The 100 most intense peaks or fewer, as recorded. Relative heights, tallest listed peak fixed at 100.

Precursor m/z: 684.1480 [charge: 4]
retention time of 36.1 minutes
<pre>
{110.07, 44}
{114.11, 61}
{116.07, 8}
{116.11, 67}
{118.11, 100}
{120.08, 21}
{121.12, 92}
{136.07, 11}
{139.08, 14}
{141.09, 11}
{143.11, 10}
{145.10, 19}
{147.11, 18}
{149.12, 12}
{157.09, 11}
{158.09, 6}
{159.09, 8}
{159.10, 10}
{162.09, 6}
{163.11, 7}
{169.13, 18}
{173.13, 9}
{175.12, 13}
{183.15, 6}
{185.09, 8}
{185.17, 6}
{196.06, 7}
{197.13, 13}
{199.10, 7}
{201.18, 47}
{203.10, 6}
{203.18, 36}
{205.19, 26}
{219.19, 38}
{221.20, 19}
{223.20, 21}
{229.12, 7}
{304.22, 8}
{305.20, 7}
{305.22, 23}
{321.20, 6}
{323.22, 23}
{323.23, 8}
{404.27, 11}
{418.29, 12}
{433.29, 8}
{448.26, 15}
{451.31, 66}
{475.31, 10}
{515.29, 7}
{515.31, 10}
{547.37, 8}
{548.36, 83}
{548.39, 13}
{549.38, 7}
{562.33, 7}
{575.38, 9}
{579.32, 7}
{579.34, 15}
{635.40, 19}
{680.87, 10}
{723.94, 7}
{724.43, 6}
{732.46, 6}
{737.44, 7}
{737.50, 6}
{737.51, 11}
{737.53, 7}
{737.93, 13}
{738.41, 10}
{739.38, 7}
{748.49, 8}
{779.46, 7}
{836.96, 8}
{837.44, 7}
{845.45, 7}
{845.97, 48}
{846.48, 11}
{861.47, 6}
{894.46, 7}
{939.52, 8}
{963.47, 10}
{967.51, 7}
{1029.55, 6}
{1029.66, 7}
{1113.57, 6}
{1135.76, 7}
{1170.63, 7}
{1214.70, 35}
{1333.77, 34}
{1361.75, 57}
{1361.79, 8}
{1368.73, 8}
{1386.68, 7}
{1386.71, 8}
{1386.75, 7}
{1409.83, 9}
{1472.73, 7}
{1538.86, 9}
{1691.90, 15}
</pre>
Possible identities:
* [+304.2054]-K[+304.2054]YEQGFITDPVVLSPK[+304.2054]	99%
Elemental formula: C106[13C]21H205N28[15N]3O34 | Theoretical neutral mass: 2732.5881 Da | Explained intensity: 45% | Backbone bonds with an ion: 11 of 15 | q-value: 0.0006 | Source protein: Inosine-5'-monophosphate dehydrogenase (IMPDH2, A0ABI8ASS7) | Measured neutral mass: 2732.563 Da | Residues the ladder does not order: Y2-E3, T8-D9, P10-V12
Matched peaks: 114.11 -> reporter; 116.11 -> reporter; 118.11 -> reporter; 121.12 -> reporter; 136.07 -> immonium Y; 451.31 -> y1; 515.31 -> b3²⁺; 548.36 -> y2; 579.34 -> b4²⁺; 635.40 -> y3; 737.51 -> b1; 737.93 -> b7²⁺; 748.49 -> y4; 779.46 -> b8-H2O²⁺; 836.96 -> b9-H2O²⁺; 837.44 -> b9-NH3²⁺; 845.97 -> b9²⁺; 1214.70 -> b5; 1333.77 -> a6; 1361.75 -> b6

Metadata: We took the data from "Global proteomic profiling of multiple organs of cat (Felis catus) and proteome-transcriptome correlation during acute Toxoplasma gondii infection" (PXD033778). Organism of origin: Felis catus. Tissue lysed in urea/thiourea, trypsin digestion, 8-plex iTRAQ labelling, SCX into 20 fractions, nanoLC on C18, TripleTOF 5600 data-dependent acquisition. Conditions of this sample: time: 7 days post-infection. The proteins had been digested by trypsin. What were the spectra measured on? TripleTOF 5600.